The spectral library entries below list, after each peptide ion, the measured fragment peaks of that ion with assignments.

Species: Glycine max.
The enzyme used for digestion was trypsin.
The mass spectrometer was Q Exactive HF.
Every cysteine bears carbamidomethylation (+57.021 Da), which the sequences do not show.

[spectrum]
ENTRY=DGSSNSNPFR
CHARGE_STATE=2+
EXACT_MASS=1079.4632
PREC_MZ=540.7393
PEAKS
[84.045,0.241]
[84.081,0.499]
[85.040,0.057]
[86.097,0.678]
[87.056,0.093] = immonium N
[88.040,0.249] = a1
[91.058,0.050]
[101.071,0.076]
[102.055,0.376]
[104.053,0.059]
[110.072,0.330]
[112.087,0.049] = immonium R-NH3
[120.081,1.000] = immonium F
[120.089,0.066]
[127.050,0.065]
[127.086,0.078]
[129.102,0.768]
[130.086,0.075]
[130.603,0.048]
[136.076,0.589]
[143.118,0.086]
[145.061,0.233] = a2
[147.076,0.050]
[147.113,0.197]
[155.082,0.047]
[157.097,0.091]
[158.092,0.066] = y1-NH3
[159.076,0.062]
[166.086,0.656]
[173.056,0.390] = b2
[173.129,0.050]
[175.071,0.052]
[175.119,0.578] = y1
[196.071,0.053]
[199.107,0.151]
[202.082,0.082]
[207.111,0.050]
[214.082,0.091]
[227.101,0.292]
[232.093,0.150] = a3
[235.144,0.074]
[242.077,0.194] = b3-H2O
[244.166,0.078]
[249.122,0.159]
[253.093,0.063]
[253.118,0.173]
[260.087,0.099] = b3
[301.187,0.064]
[307.141,0.053]
[328.982,0.069]
[341.217,0.192]
[402.209,0.083] = y3-NH3
[419.240,0.629] = y3
[503.308,0.061]
[521.955,0.222]
[522.950,0.057]
[533.283,0.245] = y4
[620.316,0.326] = y5
[734.350,0.234]
[740.361,0.190]
[742.355,0.081]
[821.384,0.365] = y7
[829.361,0.083]
[1001.923,0.062]
Assignment confidence: almost certain

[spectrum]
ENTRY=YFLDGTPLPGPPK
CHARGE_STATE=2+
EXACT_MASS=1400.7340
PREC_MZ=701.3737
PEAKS
[101.071,0.025]
[102.055,0.038]
[110.072,0.072]
[119.049,0.029]
[120.081,0.539] = immonium F
[127.087,0.022] = int PG-CO
[129.102,0.069] = y1-H2O
[130.065,0.032]
[130.086,0.032] = y1-NH3
[131.118,0.024]
[136.076,1.000] = immonium Y
[147.113,0.086] = y1
[155.081,0.066] = int PG
[159.092,0.045]
[173.093,0.020]
[173.128,0.037]
[175.119,0.048]
[183.149,0.041] = int PL-CO
[185.165,0.101]
[199.180,0.023]
[201.123,0.038] = int LD-CO
[211.144,0.051] = int PL
[213.123,0.012]
[213.159,0.030]
[215.139,0.030]
[226.156,0.026] = y2-H2O
[229.118,0.042] = int LD
[233.164,0.063] = int FL-CO
[238.120,0.033]
[243.134,0.012]
[244.166,0.068] = y2
[252.134,0.030] = int PGP
[260.198,0.012]
[261.160,0.029] = int FL
[274.104,0.025] = int DGT
[283.144,0.958] = a2
[311.139,0.396] = b2
[323.208,0.046] = y3-H2O
[341.185,0.014]
[341.218,0.359] = y3
[351.205,0.012]
[367.200,0.019]
[376.186,0.034] = int FLD
[379.204,0.012]
[398.239,0.069] = y4
[477.281,0.049]
[495.292,0.831] = y5
[574.331,0.039]
[608.374,0.028] = y6
[635.327,0.019]
[703.355,0.025]
[705.428,0.257] = y7
[734.390,0.024]
[746.376,0.012]
[806.468,0.025] = y8
[845.477,0.026]
[863.506,0.125] = y9
[943.920,0.024]
[960.504,0.035]
[962.490,0.022]
[978.527,0.166] = y10
[1073.589,0.021] = y11-H2O
[1074.577,0.012] = y11-NH3
[1091.608,0.159] = y11
Assignment confidence: almost certain

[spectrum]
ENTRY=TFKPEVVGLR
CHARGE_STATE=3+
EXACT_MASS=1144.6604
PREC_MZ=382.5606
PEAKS
[84.045,0.269] = immonium E-H2O
[84.081,0.456] = immonium K-NH3
[86.097,0.206] = immonium L/I
[88.040,0.017]
[101.071,0.059]
[102.056,0.036] = immonium E
[112.087,0.019] = immonium R-NH3
[115.087,0.040]
[116.071,0.041]
[120.081,0.146] = immonium F
[129.102,1.000] = int VG-CO
[143.118,0.202] = int GL-CO
[157.097,0.016] = int VG
[158.092,0.139] = y1-NH3
[171.058,0.047]
[171.112,0.089] = int GL
[171.149,0.018]
[175.119,0.397] = y1
[176.107,0.019]
[181.061,0.036]
[183.149,0.060]
[195.112,0.019]
[199.107,0.078] = int PE-CO
[201.123,0.018] = int EV-CO
[203.118,0.037]
[209.128,0.018]
[217.082,0.038]
[221.128,0.359] = a2
[222.651,0.019] = y4^2
[226.156,0.059] = int KP
[227.102,0.201] = int PE
[229.118,0.018] = int EV
[244.130,0.042]
[249.124,0.057] = b2
[271.176,0.062] = y2-NH3
[276.170,0.084] = int FK
[288.202,0.059] = y2
[310.187,0.073]
[326.170,0.159] = int PEV
[328.198,0.083] = y3-NH3
[337.187,0.031] = int KPE-H2O
[337.696,0.015]
[345.224,0.886] = y3
[355.198,0.069] = int KPE
[359.206,0.040] = b3-H2O
[377.216,0.035] = b3
[385.232,0.071] = y7^2
[409.244,0.054]
[426.275,0.060]
[427.267,0.069] = y4-NH3
[444.292,0.626] = y4
[449.280,0.029] = y8^2
[454.268,0.095] = int KPEV
[476.283,0.032]
[488.250,0.054]
[530.259,0.041]
[543.360,0.158] = y5
[585.301,0.054] = b5-H2O
[603.313,0.137] = b5
[672.404,0.082] = y6
[684.366,0.019] = b6-H2O
[702.383,0.087] = b6
[731.424,0.016]
[769.456,0.447] = y7
Assignment confidence: almost certain